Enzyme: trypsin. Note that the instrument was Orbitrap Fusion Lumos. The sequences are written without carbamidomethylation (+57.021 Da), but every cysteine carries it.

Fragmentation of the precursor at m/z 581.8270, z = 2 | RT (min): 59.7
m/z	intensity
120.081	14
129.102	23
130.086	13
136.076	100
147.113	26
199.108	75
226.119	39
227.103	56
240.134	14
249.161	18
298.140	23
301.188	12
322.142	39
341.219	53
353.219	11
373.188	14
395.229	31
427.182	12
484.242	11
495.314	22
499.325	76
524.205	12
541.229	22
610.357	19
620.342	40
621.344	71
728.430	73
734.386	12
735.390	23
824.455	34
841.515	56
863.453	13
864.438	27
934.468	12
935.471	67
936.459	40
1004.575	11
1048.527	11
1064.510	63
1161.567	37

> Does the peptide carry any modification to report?
None to report.

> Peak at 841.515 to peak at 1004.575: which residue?
The residue matching the gap of 163.060 is tyrosine (Y), residue mass 163.063.

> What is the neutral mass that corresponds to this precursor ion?
M = (m/z − 1.00728) × 2 = 1161.639 Da.

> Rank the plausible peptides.
TGYLTQPAALK
Match confidence: 0.99

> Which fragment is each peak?
y1 (147.113), y5 (499.325), y7 (728.430), y8 (841.515), y9 (1004.575), b3 (322.142), y1-H2O (129.102), y1-NH3 (130.086), y6-NH3 (610.357), PAA internal (240.134), PAAL internal (353.219), immonium Y (136.076)

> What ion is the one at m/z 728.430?
Peak m/z 728.430 -> y7: the last 7 residues (TQPAALK), charge 1+.